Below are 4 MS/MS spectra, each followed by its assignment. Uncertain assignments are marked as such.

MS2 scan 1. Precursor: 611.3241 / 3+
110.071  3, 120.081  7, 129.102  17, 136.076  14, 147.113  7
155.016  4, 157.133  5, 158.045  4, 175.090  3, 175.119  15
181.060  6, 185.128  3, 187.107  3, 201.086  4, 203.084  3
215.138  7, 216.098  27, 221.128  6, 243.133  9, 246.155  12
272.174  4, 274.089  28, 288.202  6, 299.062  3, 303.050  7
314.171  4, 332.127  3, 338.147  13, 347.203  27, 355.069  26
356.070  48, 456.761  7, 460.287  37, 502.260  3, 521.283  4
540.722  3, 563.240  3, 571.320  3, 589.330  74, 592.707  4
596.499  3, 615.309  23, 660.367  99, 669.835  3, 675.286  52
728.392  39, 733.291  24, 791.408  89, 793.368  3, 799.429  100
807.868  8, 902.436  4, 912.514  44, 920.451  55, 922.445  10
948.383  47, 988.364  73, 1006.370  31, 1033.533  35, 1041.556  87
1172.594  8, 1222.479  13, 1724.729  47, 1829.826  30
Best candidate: KTQEQLALEMAELTAR [almost certain]
From protein: Moesin (MSN, P26038); Location: 412-427; Residues the ladder does not order: K1-Q5
What each peak is:
157.13,internal LA-CO
175.09,internal MA-CO
175.12,y1
185.13,internal LA
201.09,internal AE
203.08,internal MA
215.14,internal LT
243.13,internal LE
246.16,y2
314.17,internal ALE
332.13,internal EMA
347.20,y3
456.76,b8++
460.29,y4
521.28,b9++
571.32,y5-H2O
589.33,y5
615.31,b5
660.37,y6
728.39,b6
791.41,y7
799.43,b7
902.44,y8-H2O
912.51,b8
920.45,y8
1033.53,y9
1041.56,b9
1172.59,b10

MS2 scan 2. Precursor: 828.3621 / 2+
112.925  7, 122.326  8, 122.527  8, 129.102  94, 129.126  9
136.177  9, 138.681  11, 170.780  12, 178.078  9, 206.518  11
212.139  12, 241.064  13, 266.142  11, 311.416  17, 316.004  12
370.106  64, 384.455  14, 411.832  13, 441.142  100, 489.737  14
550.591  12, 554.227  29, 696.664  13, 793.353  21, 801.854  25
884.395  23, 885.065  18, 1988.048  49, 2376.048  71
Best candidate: KFMDQHPEM(+15.99)DFSK [less likely] or KFM(+15.99)DQHPEMDFSK [less likely]
Same sequence; the site is what is uncertain.
What each peak is for the first candidate:
129.10,y1-H2O
884.40,b7

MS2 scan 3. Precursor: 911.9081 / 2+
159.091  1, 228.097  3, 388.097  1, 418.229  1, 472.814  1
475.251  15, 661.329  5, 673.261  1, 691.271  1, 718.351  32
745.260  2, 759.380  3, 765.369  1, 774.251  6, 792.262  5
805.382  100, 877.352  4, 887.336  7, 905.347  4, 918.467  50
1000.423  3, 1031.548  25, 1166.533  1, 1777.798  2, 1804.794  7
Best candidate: EGGKDAC(+57.02)KGDSGGPLSC(+57.02)K [about even]
What each peak is:
661.33,y6
718.35,y7
805.38,y8
1000.42,b10-H2O

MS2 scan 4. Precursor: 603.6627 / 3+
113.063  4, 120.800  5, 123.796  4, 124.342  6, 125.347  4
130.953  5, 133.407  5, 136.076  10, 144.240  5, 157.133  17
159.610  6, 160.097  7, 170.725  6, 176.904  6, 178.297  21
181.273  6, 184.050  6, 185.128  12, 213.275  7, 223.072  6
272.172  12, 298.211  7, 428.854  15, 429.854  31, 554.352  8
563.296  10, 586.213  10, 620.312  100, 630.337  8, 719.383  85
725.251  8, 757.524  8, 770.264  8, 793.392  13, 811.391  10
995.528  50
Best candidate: AIIASNIMYIVGQYPR [highly likely]
From protein: Exportin-1 (XPO1, O14980); Location: 538-553; Residues the ladder does not order: A1-I2, A4-M8, Y9-I10, Q13-Y14, P15-R16
What each peak is:
136.08,Imm-Y
157.13,a2
185.13,b2
272.17,y2
298.21,b3
563.30,y4
620.31,y5
719.38,y6
995.53,y8

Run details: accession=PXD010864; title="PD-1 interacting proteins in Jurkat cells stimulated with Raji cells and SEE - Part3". The sample is from Homo sapiens. Affinity purification-mass spectrometry of Twin-Strep-tagged PD-1 expressed in Jurkat T cells to define the PD-1 interactome after contact with Raji B cells, with or without PD-L1 and the superantigen SEE. Cells were lysed before or 2 and 5 min after contact, with untagged PD-1 Jurkat cells as specificity controls, in three biological replicates. The runs here are peak lists from data-dependent runs used for spectral library building. Cleaved with trypsin. Instrument of acquisition: Orbitrap Fusion Lumos. Processing: isotope clusters collapsed and converted to charge 1; other peaks left as measured.